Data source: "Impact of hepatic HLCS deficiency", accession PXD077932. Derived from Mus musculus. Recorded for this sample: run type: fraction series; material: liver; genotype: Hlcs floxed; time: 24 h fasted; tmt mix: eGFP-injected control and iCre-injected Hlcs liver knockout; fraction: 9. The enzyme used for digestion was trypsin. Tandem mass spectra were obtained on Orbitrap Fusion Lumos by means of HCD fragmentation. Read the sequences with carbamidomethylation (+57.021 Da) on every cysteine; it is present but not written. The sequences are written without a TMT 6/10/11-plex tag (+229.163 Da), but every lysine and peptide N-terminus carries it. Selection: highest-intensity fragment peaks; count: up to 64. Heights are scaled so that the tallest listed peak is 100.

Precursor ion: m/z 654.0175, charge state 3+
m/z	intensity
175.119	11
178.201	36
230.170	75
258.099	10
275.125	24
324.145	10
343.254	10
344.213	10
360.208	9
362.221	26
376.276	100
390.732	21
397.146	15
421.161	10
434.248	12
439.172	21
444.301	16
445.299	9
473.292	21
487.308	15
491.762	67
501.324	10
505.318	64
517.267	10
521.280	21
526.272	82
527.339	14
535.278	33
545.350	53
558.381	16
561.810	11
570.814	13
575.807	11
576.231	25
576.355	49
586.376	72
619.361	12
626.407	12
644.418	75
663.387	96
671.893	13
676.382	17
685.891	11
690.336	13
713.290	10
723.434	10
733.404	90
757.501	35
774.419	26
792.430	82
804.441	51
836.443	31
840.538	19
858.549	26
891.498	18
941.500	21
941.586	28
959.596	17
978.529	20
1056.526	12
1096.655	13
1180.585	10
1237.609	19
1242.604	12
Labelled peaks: no assignments
Best candidate: not identified
Neutral mass: 1959.031 Da